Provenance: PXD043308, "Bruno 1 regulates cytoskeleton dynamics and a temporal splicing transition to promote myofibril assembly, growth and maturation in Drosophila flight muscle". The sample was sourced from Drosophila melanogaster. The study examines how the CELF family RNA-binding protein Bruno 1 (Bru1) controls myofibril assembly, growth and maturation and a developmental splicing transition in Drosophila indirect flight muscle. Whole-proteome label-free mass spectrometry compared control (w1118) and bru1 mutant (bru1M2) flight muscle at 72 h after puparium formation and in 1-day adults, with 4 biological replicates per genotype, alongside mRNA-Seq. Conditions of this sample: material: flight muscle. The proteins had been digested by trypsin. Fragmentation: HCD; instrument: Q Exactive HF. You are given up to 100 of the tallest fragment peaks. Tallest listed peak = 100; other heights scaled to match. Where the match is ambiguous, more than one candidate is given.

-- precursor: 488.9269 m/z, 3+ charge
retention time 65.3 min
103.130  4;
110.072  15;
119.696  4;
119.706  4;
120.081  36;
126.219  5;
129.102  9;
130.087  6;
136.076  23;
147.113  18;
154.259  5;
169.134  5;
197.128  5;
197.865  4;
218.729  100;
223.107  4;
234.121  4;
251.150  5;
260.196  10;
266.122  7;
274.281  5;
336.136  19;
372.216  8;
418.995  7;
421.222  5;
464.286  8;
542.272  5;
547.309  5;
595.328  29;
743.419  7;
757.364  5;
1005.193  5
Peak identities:
147.113 → y1
260.196 → y2
464.286 → y4
595.328 → y5
266.122 → b3
542.272 → b5
757.364 → b7
129.102 → y1-H2O
130.087 → y1-NH3
251.150 → int. HI
336.136 → int. MGF
110.072 → imm. H
120.081 → imm. F
136.076 → imm. Y
Match: GAHIYNTLMGFIK [very high]
Chemical formula: C68H105N17O17S | Matched intensity: 51% | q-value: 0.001 | Protein: threonine--tRNA ligase (ThrRS, Q8MRL7) | Residues: 375-387 | Species: Drosophila melanogaster | Order not shown by the fragments: G1-H3, I4-Y5, N6-T7, G10-F11